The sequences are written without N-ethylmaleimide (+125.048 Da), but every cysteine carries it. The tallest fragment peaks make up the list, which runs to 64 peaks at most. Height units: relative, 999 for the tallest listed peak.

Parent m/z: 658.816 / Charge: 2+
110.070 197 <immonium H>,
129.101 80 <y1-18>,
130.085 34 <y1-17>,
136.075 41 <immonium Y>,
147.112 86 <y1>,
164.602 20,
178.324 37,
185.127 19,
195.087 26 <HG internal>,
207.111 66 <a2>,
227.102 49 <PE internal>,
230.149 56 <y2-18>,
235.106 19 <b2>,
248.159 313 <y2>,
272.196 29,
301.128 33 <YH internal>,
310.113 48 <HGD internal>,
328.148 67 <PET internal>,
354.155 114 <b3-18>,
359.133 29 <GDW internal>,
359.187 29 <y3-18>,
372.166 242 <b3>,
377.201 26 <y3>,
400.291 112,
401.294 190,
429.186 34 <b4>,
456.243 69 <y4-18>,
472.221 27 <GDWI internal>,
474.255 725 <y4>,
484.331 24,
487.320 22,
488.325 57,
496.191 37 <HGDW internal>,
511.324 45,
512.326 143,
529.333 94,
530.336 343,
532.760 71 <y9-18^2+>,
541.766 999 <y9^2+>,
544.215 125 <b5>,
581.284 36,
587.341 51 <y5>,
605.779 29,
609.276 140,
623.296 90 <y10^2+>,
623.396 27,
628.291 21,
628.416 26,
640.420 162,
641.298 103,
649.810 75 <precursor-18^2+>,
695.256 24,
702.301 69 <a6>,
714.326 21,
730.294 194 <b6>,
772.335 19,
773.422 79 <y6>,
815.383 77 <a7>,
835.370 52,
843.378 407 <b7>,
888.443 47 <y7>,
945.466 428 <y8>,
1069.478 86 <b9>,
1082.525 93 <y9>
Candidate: AYHGDWIPETK (prob. 99%)
Chemical formula: C61H85N15O18
Calculated monoisotopic mass: 1315.6197 Da
Share of listed intensity explained: 75%
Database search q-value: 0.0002
Residues the ladder does not order: none

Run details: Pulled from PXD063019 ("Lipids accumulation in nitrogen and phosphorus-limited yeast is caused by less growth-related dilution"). The study's record names Yarrowia lipolytica and Rhodotorula toruloides. Experimental condition: strain: IFO0880; material: cells; method: label-free data-dependent acquisition, Orbitrap Fusion Lumos. Protease used: trypsin. Tandem mass spectra were obtained by HCD.